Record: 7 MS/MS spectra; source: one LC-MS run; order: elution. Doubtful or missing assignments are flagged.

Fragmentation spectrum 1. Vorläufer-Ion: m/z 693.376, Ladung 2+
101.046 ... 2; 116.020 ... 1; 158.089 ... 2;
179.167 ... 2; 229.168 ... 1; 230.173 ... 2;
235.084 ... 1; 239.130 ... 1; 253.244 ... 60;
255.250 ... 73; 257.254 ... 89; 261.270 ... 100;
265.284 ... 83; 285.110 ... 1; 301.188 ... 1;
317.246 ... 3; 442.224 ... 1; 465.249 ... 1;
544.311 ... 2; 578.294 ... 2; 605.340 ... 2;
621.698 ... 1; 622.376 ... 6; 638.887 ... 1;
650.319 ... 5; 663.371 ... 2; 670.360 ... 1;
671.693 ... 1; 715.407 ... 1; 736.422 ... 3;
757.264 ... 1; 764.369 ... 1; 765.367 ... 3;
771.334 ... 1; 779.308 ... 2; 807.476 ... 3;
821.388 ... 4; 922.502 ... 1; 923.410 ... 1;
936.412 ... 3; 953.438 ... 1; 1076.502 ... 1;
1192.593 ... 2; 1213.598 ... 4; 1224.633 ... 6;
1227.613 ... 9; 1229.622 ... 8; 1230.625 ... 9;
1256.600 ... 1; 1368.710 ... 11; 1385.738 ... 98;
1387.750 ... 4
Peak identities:
  622.38 y3 +GNK[+304.2071]
  736.42 y4 +N
  807.48 y5 +A
  465.25 b1 +[+304.2071]-C[+57.0215]
  650.32 b3 +NA
  764.37 b4 +N
  821.39 b5 +G
  1385.74 prec
Sequences that fit:
#1 [+304.2071]-C[+57.0215]NANGNK[+304.2071] (good, 90%)
Share of listed intensity explained: 19%
Backbone bonds with an ion: 5 of 6
Protein match: Intraflagellar transport protein 140 homolog (Ift140, G3HBX9)

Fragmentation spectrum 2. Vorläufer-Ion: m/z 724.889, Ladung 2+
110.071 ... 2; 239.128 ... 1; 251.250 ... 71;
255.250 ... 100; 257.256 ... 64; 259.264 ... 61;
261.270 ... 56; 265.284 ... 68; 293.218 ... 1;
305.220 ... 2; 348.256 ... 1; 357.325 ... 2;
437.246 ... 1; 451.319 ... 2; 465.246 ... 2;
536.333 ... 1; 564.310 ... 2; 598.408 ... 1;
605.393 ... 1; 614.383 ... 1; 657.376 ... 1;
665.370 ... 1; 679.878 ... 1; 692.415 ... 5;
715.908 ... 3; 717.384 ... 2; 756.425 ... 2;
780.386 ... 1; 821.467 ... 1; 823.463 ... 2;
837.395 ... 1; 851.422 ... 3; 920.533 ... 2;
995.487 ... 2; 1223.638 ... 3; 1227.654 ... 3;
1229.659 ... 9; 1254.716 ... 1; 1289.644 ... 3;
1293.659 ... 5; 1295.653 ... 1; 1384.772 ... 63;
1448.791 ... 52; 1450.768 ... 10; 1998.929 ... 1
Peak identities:
  451.32 y1 +K[+304.2071]
  756.43 y4 +SAM[+15.9949]
  465.25 b1 +[+304.2071]-C[+57.0215]
  564.31 b2 +V
  780.39 b4 +ES
  851.42 b5 +A
  605.39 y3-CH4SO
  821.47 y5-CH4SO
  920.53 y6-CH4SO
  437.25 a1
Sequences that fit:
#1 [+304.2071]-C[+57.0215]VESAM[+15.9949]K[+304.2071] (good, 90%)
Share of listed intensity explained: 3%
Backbone bonds with an ion: 6 of 6

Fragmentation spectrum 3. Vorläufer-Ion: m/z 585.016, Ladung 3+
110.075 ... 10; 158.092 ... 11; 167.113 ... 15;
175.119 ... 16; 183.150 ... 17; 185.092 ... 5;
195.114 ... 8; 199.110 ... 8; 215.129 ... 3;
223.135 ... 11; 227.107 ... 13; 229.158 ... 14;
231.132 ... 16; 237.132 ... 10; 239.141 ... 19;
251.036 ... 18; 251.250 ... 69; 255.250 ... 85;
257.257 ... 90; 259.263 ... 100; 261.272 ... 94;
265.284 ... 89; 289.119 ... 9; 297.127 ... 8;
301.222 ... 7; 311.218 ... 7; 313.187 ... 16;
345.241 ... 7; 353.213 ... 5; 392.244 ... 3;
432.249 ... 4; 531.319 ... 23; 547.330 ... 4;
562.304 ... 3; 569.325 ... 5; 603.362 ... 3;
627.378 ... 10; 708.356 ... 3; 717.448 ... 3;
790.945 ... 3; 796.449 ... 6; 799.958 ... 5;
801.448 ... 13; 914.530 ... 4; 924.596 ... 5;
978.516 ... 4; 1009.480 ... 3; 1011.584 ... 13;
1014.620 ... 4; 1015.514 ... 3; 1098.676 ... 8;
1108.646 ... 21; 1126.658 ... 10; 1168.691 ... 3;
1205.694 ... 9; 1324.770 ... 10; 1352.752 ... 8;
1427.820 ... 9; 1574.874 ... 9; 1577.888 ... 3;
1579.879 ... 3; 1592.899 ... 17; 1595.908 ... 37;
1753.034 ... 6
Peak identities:
  175.12 y1 +R
  627.38 y5
  801.45 y7 +SS
  914.53 y8 +I
  1011.58 y9 +P
  1108.65 y10 +P
  1205.69 y11 +P
  392.24 b1 +[+304.2071]-S
  1126.66 b8
  1352.75 b10 +PE
  158.09 y1-NH3
  531.32 b2-NH3
  1753.03 prec
Sequences that fit:
#1 [+304.2071]-SRPPPISSPEILR (good, 90%)
Share of listed intensity explained: 14%
Backbone bonds with an ion: 9 of 12

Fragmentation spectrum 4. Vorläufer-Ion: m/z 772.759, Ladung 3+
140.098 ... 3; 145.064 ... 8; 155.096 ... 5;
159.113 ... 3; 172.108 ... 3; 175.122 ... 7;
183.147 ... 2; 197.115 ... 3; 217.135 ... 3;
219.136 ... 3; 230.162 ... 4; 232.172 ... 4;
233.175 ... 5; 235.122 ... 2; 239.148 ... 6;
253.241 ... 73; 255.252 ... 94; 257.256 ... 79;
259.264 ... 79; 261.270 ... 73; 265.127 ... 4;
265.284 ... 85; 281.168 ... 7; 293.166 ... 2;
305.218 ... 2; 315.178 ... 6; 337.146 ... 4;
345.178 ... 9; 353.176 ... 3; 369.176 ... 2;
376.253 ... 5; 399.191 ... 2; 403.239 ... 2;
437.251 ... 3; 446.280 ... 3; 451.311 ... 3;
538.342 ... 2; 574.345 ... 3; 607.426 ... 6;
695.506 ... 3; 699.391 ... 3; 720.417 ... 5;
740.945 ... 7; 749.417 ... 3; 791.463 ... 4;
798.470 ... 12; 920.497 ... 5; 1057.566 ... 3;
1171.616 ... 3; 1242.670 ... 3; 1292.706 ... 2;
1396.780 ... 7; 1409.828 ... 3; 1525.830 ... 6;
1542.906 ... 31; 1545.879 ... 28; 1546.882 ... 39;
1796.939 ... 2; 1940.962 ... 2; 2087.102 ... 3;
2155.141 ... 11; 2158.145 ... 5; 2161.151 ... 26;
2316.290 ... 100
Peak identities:
  175.12 y1 +R
  607.43 y2 +K[+304.2071]
  1396.78 y9
  1525.83 y10 +E
  720.42 b4
  791.46 b5 +A
  920.50 b6 +E
  574.35 b3-H2O
  2316.29 prec
  305.22 intact tag
Sequences that fit:
#1 [+304.2071]-SVTQAEPFSLETDK[+304.2071]R (good, 90%)
Share of listed intensity explained: 16%
Backbone bonds with an ion: 5 of 14
Protein match: Targeting protein for Xklp2 isoform X1 (Tpx2, A0A9J7G6C5)

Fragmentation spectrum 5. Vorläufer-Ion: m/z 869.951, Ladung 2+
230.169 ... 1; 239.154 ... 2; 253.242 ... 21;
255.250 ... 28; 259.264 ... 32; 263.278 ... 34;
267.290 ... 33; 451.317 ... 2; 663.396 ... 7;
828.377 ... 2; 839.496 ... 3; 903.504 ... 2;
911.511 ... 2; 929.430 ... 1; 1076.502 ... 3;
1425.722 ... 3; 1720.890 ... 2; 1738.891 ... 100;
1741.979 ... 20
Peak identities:
  451.32 y1 +K[+304.2071]
  663.40 y3 +PD
  911.51 y5 +TF
  828.38 b4
  929.43 b5 +T
  1076.50 b6 +F
  1738.89 prec
Sequences that fit:
#1 [+304.2071]-TC[+57.0215]FDTFPDK[+304.2071] (good, 90%)
Share of listed intensity explained: 39%
Backbone bonds with an ion: 4 of 8

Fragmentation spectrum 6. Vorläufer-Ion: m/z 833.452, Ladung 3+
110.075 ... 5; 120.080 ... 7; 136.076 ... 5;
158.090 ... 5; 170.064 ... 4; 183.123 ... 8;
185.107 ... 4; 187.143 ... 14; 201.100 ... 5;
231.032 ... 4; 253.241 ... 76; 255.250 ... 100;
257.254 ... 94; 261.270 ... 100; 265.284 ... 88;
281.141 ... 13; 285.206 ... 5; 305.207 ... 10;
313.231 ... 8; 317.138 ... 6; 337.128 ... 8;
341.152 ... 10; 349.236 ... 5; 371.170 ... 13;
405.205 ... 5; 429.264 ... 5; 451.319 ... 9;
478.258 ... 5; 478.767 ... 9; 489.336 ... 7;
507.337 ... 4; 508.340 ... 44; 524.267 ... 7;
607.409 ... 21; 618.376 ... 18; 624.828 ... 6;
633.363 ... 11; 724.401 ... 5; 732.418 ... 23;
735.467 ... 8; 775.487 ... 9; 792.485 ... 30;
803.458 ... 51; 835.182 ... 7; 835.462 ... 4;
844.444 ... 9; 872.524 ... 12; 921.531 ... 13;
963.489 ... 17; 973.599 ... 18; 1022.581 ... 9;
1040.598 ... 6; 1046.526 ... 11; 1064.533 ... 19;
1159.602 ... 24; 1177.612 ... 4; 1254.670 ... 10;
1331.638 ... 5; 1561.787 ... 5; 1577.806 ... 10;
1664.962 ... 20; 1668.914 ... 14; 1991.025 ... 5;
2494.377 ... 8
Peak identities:
  451.32 y1 +K[+304.2071]
  508.34 y2 +G
  607.41 y3 +V
  735.47 y4 +Q
  792.49 y5 +G
  921.53 y6 +E
  1022.58 y7 +T
  489.34 b2 +[+304.2071]-LA
  618.38 b3 +E
  732.42 b4 +N
  803.46 b5 +A
  963.49 b6 +C[+57.0215]
  1064.53 b7 +T
  1177.61 b8 +L
  1577.81 b12
  1991.03 b16
  1046.53 b7-H2O
  1159.60 b8-H2O
Sequences that fit:
#1 [+304.2071]-LAENAC[+57.0215]TLADLTEGQVGK[+304.2071] (firm, 99%)
Share of listed intensity explained: 29%
Backbone bonds with an ion: 14 of 17
Protein match: DNA-directed RNA polymerase III subunit RPC4 (Polr3d, G3GUY1)

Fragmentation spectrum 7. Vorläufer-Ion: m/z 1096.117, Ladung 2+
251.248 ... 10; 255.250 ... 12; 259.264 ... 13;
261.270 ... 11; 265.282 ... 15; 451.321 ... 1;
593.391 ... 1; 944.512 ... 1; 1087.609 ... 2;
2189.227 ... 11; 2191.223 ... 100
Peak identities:
  451.32 y1 +K[+304.2071]
  593.39 y3 +AA
  1087.61 prec-NH3^2
  2191.22 prec
Sequences that fit:
#1 [+304.2071]-FFVANTATEALEAAK[+304.2071] (tentative, 60%)
#2 something unlisted (tentative, 40%)

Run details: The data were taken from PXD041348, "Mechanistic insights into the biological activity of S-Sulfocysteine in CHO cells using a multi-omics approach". The sample derives from Cricetulus griseus. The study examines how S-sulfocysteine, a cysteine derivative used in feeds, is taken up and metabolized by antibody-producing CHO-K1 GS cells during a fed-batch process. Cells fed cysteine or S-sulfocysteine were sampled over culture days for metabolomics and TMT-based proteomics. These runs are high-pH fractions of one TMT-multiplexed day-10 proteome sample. Sample details: run type: fraction series; strain: CHO-K1 GS; material: cells; extract: tryptic peptides, high pH reversed-phase fraction; fraction: fraction 3. Protein cleavage by trypsin. Note that the instrument was timsTOF Pro.